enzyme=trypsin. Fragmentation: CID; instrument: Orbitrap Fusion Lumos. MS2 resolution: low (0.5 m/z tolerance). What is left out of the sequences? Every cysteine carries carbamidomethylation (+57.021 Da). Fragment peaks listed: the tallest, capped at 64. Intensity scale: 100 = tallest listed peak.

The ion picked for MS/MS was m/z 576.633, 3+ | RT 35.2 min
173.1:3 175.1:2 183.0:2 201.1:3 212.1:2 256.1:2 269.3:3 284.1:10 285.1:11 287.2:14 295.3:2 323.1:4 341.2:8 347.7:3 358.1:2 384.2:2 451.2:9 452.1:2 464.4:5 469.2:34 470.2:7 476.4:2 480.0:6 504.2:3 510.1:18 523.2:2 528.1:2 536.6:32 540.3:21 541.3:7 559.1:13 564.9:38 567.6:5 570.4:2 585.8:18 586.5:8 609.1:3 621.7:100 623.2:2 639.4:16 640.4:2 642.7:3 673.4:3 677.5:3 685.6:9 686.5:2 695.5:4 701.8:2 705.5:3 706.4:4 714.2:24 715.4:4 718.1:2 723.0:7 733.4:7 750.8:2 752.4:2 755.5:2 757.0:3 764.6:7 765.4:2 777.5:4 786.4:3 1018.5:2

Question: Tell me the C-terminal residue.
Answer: Arginine [R].

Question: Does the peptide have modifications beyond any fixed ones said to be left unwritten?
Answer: The answer is no.

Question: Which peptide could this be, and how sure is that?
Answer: EATGQAVLNANYIAHR
Estimated confidence: 99%

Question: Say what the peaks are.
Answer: y1+ 175.1 | y8++ 480.0 | y9++ 536.6 | y10++ 585.8 | y11++ 621.7 | y12++ 685.6 | y13++ 714.2 | y14++ 764.6 | y14+++ 510.1 | b2+ 201.1 | b13++ 673.4 | b15++ 777.5 | b3-H2O+ 284.1 | b3-NH3+ 285.1 | b4-H2O+ 341.2 | b6-H2O+ 540.3 | b7-H2O+ 639.4 | b8-H2O+ 752.4 | a2+ 173.1 | b5-H2O+ or b10-H2O++ 469.2 | b7-H2O+ 13C 640.4

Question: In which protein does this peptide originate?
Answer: Glycine dehydrogenase (decarboxylating) (gcvP, A0A9X5LVM4), residues 801 to 816; number of other genes with the same peptide: 1.

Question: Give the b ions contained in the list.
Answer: b2, b13 and b15.